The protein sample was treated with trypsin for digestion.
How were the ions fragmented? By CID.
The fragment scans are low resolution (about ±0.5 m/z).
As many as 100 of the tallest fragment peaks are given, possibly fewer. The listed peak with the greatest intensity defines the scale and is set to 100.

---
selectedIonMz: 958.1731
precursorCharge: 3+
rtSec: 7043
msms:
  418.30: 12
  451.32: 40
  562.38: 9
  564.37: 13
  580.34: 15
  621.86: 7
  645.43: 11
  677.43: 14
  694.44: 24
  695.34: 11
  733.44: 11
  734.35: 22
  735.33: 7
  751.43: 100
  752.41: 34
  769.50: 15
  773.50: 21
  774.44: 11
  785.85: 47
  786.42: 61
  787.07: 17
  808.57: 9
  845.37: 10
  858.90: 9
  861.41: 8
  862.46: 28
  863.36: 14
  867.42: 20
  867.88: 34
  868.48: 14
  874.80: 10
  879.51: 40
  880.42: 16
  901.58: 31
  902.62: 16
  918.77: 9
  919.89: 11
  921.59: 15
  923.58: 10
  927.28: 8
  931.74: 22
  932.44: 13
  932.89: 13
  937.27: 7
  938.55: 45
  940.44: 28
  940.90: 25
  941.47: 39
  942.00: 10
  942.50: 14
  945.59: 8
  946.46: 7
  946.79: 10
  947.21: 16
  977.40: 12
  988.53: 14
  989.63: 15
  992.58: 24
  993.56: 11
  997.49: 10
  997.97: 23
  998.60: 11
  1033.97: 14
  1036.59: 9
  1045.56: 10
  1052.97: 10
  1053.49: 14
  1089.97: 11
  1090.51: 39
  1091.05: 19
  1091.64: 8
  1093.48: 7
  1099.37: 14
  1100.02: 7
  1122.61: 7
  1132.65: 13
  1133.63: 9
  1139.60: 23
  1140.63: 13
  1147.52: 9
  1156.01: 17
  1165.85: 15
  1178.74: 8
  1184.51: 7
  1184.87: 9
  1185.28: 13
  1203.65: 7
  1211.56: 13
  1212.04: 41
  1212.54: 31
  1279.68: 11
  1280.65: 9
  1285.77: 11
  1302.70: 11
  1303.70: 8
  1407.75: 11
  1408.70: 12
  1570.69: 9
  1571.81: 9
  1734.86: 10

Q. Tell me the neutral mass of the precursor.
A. Mass (neutral) 2871.497 Da, computed as (m/z − 1.00728) × 3.

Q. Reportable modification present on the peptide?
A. Yes, a TMTpro tag on the N-terminus and a TMTpro tag on K19.

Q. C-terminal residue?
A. That is lysine (K).

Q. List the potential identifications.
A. [TMTpro]-LNLQQSGSFQYYFLQGNEK[TMTpro] - 0.99

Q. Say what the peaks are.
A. 451.32 = y1, 580.34 = y2, 694.44 = y3, 751.43 = y4, 879.51 = y5, 992.58 = y6, 1139.60 = y7, 1302.70 = y8, 418.30 = b1, 645.43 = b3, 773.50 = b4, 901.58 = b5, 1045.56 = b7, 1132.65 = b8, 1279.68 = b9, 1407.75 = b10, 785.85 = b11^2, 867.88 = b12^2, 941.47 = b13^2, 997.49 = b14^2, 1090.51 = b16^2, 1212.04 = b18^2, 562.38 = y2-H2O, 677.43 = y3-NH3, 861.41 = y5-H2O, 1122.61 = y7-NH3, 733.44 = y9^2 or y4-H2O, 988.53 = b6 or b14-H2O^2, 695.34 = y3 iso1, 752.41 = y4 iso1, 774.44 = b4 iso1, 880.42 = y5 iso1, 902.62 = b5 iso1, 993.56 = y6 iso1, 1133.63 = b8 iso1, 1140.63 = y7 iso1, 1280.65 = b9 iso1, 1303.70 = y8 iso1, 1408.70 = b10 iso1

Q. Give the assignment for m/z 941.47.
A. m/z 941.47 corresponds to b13^2, i.e. the first 13 residues (LNLQQSGSFQYYF), charge 2+.